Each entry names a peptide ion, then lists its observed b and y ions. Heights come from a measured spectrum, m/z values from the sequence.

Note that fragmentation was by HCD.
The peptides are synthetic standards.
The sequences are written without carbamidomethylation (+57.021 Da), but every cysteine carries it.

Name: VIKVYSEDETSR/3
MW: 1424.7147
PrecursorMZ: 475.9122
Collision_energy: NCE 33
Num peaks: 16
175.119 13 y1
213.160 12 b2
262.151 21 y2
341.255 12 b3
363.199 60 y3
440.323 11 b4
492.241 49 y4
603.386 4 b5
607.268 100 y5
663.830 8 y11++
690.419 5 b6
736.311 19 y6
823.343 30 y7
934.488 4 b8
986.406 58 y8
1085.475 36 y9

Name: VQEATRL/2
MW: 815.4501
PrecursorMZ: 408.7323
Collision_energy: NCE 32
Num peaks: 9
132.102 2 y1
228.134 16 b2
230.648 1 y4++
288.203 5 y2
357.177 2 b3
389.251 11 y3
460.288 39 y4
589.330 100 y5
717.389 29 y6

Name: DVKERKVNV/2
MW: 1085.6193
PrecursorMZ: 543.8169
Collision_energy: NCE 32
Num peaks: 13
215.103 33 b2
232.129 29 y2
378.722 10 b6++
428.256 62 b7++
436.769 100 y7++
485.277 46 b8++
486.303 81 y8++
615.394 21 y5
628.341 6 b5
744.436 50 y6
756.436 27 b6
855.505 46 b7
872.531 62 y7

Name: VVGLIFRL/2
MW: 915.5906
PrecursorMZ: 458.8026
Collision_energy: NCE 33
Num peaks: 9
132.102 6 y1
199.144 13 b2
256.166 7 b3
369.250 1 b4
435.271 12 y3
548.355 19 y4
661.440 4 y5
718.461 100 y6
817.529 14 y7

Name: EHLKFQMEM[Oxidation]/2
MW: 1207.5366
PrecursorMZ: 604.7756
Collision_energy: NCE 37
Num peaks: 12
166.053 100 y1
267.109 92 b2
295.096 11 y2
380.193 43 b3
426.136 10 y3
508.288 3 b4
554.195 3 y4
655.356 6 b5
783.415 11 b6
829.358 8 y6
914.455 4 b7
942.442 7 y7

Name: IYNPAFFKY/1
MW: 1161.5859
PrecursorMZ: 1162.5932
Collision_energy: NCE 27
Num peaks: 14
277.155 10 b2
310.176 18 y2
391.198 32 b3
457.245 14 y3
488.250 9 b4
559.287 27 b5
604.313 27 y4
675.350 2 y5
706.356 42 b6
772.403 100 y6
853.424 31 b7
886.446 30 y7
981.519 9 b8
1049.509 6 y8

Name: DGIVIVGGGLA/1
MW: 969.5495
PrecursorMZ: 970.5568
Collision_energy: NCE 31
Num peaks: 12
203.139 1 y2
286.140 59 b3
374.203 5 y5
385.208 100 b4
473.272 16 y6
498.292 47 b5
586.356 7 y7
597.361 9 b6
654.382 3 b7
711.404 2 b8
768.425 13 b9
881.509 2 b10

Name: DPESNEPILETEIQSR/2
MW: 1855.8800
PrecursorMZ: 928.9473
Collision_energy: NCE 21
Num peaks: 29
175.119 1 y1
213.087 5 b2
262.151 10 y2
342.130 14 b3
390.210 19 y3
429.162 10 b4
503.294 9 y4
543.205 12 b5
593.327 2 y10++
632.336 11 y5
672.247 100 b6
714.870 2 y12++
733.384 26 y6
758.386 3 y13++
769.300 2 b7
822.907 3 y14++
862.427 31 y7
871.434 2 y15++
882.384 15 b8
975.511 23 y8
995.468 13 b9
1088.595 2 y9
1124.511 11 b10
1185.647 96 y10
1225.558 2 b11
1314.690 10 y11
1428.733 6 y12
1467.685 2 b13
1515.765 3 y13

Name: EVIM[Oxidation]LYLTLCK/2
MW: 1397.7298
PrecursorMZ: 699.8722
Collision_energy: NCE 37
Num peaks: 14
147.113 17 y1
229.118 52 b2
307.143 100 y2
342.202 12 b3
420.228 37 y3
489.238 7 b4
521.275 55 y4
529.275 2 y8++
602.322 3 b5
634.359 34 y5
797.423 48 y6
910.507 37 y7
1057.542 13 y8
1170.626 3 y9